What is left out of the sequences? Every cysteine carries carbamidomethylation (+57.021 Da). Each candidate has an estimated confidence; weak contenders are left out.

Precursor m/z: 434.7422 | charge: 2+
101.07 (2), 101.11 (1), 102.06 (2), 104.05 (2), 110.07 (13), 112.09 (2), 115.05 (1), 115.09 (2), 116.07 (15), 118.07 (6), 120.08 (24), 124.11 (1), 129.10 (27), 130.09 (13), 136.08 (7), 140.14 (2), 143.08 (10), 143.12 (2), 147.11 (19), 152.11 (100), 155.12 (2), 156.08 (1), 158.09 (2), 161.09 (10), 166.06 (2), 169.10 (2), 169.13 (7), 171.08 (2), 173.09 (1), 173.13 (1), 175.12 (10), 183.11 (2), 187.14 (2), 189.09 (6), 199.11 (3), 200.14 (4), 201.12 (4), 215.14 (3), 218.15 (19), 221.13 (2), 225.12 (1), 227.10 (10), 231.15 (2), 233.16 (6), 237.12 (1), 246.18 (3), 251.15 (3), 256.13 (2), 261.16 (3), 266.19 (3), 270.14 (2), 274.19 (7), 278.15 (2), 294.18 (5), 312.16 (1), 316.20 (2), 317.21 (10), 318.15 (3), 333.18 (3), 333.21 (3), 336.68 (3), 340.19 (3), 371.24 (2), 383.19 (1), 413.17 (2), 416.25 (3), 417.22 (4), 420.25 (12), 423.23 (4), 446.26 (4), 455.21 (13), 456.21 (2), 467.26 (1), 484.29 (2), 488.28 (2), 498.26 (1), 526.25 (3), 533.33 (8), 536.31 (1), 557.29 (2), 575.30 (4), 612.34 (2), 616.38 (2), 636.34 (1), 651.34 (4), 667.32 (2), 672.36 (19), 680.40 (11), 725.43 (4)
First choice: K(cr)PELDAK
Assignment confidence: 0.99
Could also be: nothing close
Modified residues: crotonylation on K1 | Molecular formula: C39H65N9O13 | Calculated monoisotopic mass: 867.4702 Da | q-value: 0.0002 | Source protein: Small ribosomal subunit protein uS3 (rpsC, P0A7V5) | Taxon: Escherichia coli | Stretches of unproven order: none
Peak identities: 147.11 = y1 | 218.15 = y2 | 333.18 = y3 | 446.26 = y4 | 575.30 = y5 | 672.36 = y6 | 336.68 = y6^2 | 294.18 = b2 | 423.23 = b3 | 536.31 = b4 | 651.34 = b5 | 129.10 = y1-18 | 130.09 = y1-17 | 200.14 = y2-18 | 201.12 = y2-17 | 557.29 = y5-18 | 169.13 = a1 | 266.19 = a2 | 340.19 = int PEL | 455.21 = int PELD | 526.25 = int PELDA | 101.11 = imm. K | 102.06 = imm. E

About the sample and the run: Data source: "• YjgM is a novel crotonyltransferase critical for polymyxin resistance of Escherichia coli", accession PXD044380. The sample was sourced from Escherichia coli. Sample conditions: material: whole-cell protein; genotype: wild type; extract: crotonyl-lysine peptide enrichment. The proteins were cleaved with trypsin. Instrument and fragmentation method: Q Exactive, HCD.